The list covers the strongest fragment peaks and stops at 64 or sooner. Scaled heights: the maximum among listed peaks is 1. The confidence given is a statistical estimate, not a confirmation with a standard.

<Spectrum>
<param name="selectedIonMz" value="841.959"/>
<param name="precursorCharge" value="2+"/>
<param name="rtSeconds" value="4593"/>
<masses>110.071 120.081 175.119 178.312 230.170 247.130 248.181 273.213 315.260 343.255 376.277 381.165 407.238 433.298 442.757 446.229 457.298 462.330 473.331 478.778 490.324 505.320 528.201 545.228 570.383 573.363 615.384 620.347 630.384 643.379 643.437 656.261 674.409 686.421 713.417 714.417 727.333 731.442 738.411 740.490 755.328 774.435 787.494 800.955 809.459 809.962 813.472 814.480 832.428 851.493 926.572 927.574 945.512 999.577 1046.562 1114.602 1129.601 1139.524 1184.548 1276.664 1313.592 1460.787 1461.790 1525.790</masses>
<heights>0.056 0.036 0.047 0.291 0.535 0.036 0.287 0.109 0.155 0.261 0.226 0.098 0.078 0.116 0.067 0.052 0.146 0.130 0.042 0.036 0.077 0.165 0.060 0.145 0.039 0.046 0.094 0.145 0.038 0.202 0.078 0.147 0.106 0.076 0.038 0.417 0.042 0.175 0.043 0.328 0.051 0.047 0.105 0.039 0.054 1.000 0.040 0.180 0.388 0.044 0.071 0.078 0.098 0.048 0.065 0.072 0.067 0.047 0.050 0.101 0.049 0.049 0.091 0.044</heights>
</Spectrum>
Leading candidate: (+229.16)-LFM(+15.99)TLPDDEK(+229.16) - 99%
Modifications: a TMT 6/10/11-plex tag on the N-terminus, oxidation on M3 and a TMT 6/10/11-plex tag on K10
Elemental formula: C70[13C]8H125N13[15N]2O23S
Share of listed intensity explained: 48%
Bonds covered: 8 of 9
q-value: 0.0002
Organism: Arabidopsis thaliana
Peak annotations:
| m/z | ion |
|---|---|
| 120.081 | imm F |
| 230.170 | tag ion |
| 315.260 | a1 |
| 343.255 | b1 |
| 376.277 | y1 |
| 462.330 | a2 |
| 490.324 | b2 |
| 505.320 | y2 |
| 573.363 | b3-CH4SO |
| 620.347 | y3 |
| 674.409 | b4-CH4SO |
| 738.411 | b4 |
| 787.494 | b5-CH4SO |
| 809.962 | precursor-CH4SO++ |
| 832.428 | y5 |
| 851.493 | b5 |
| 945.512 | y6 |
| 999.577 | b7-CH4SO |
| 1046.562 | y7 |
| 1114.602 | b8-CH4SO |
| 1129.601 | y8-CH4SO |
| 1276.664 | y9-CH4SO |

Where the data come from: Sample origin: Arabidopsis thaliana. The sample: strain: Col-4; material: seedlings; genotype: wild type; medium: half-strength Murashige and Skoog, 1% sucrose, agar; fraction: 5. Protease used: trypsin. Spectra from Orbitrap Fusion Lumos, fragmentation method HCD.